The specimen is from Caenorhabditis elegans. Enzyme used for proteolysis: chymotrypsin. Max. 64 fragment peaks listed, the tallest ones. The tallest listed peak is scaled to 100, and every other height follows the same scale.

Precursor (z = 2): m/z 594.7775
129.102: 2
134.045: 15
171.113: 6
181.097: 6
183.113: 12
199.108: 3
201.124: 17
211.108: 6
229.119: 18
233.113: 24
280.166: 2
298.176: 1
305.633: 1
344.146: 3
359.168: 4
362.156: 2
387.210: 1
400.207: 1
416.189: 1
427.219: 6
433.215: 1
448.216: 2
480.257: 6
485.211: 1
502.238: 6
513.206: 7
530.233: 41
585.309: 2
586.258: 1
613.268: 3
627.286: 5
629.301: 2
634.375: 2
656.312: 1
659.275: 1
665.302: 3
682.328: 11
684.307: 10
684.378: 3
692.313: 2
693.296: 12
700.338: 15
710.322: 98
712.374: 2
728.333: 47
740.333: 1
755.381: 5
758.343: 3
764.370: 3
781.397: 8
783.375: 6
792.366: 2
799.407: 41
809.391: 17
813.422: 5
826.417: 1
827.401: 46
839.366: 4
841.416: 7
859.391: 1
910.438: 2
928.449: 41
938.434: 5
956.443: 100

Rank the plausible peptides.
DSRGNPTVEVD, probability 99%

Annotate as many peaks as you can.
134.045 [y1+], 233.113 [y2+], 362.156 [y3+], 359.168 [b3+], 416.189 [b4+], 530.233 [b5+], 627.286 [b6+], 728.333 [b7+], 827.401 [b8+], 956.443 [b9+], 344.146 [y3-H2O+], 513.206 [b5-NH3+], 305.633 [b6-NH3++], 710.322 [b7-H2O+], 809.391 [b8-H2O+], 938.434 [b9-H2O+], 502.238 [a5+], 700.338 [a7+], 799.407 [a8+], 928.449 [a9+], 171.113 [internal PT-CO], 181.097 [internal PT-H2O], 183.113 [internal TV-H2O], 199.108 [internal PT], 201.124 [internal TV], 211.108 [internal VE-H2O], 229.119 [internal VE], 280.166 [internal PTV-H2O], 298.176 [internal PTV], 427.219 [internal PTVE]

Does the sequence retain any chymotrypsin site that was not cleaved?
Zero missed sites.

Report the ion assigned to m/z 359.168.
At m/z 359.168 the ion is b3+, which denotes the first 3 residues (DSR), charge 1+.

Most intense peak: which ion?
It is b9+ at m/z 956.443: the first 9 residues (DSRGNPTVE), charge 1+.